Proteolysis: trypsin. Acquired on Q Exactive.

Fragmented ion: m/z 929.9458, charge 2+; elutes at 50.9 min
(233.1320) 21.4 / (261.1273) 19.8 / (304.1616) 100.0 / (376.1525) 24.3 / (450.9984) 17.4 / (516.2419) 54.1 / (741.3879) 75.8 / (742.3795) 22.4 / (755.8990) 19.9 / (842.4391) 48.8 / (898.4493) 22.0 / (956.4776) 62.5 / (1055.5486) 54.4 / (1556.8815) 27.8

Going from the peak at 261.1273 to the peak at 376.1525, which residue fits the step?
Gap: 115.0252 | Match: aspartate (D) | Residue mass: 115.0269

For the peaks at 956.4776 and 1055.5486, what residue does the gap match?
With a residue mass of 99.0684, valine (V) matches the gap of 99.0710.

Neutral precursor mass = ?
Subtract 1.00728 from the m/z and multiply the result by 2: 1857.877 Da.

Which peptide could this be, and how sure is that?
M(+15.99)LDAEDIVNTPKPDER - confident

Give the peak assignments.
233.1320 is a2; 261.1273 is b2; 304.1616 is y2; 376.1525 is b3; 516.2419 is y4; 741.3879 is y6; 742.3795 is y13^2; 842.4391 is y7; 956.4776 is y8; 1055.5486 is y9

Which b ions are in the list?
b2 and b3.

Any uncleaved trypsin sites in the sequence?
No missed sites.